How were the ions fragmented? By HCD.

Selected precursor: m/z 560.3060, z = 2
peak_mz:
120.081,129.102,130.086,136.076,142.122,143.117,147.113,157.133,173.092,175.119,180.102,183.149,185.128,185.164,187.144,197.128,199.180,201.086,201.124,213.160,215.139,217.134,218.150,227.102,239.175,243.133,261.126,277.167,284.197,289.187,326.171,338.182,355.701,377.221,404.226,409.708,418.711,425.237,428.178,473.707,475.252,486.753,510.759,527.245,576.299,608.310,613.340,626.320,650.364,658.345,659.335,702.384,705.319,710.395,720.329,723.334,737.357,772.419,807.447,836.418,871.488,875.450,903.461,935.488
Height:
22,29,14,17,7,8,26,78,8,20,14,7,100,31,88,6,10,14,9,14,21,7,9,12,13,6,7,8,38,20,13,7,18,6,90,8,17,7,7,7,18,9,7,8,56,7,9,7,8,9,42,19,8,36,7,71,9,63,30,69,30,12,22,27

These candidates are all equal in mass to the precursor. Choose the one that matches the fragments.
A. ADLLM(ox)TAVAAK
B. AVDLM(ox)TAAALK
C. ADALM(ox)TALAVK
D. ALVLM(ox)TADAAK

Answer: D
In terms of matched b and y ions, the counts are 3 for A, 2 for B, 1 for C and 11 for D.

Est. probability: 0.99
Assigned peaks:
y1-H2O	129.102
y1-NH3	130.086
y1	147.113
a2	157.133
b2	185.128
y2-NH3	201.124
y2	218.150
b3	284.197
y3	289.187
y8-H2O^2+	409.708
y8^2+	418.711
y5	475.252
y6	576.299
y7-CH4SO	659.335
y7-H2O	705.319
y7	723.334
y8-CH4SO	772.419
y8	836.418
y9-CH4SO	871.488
y9	935.488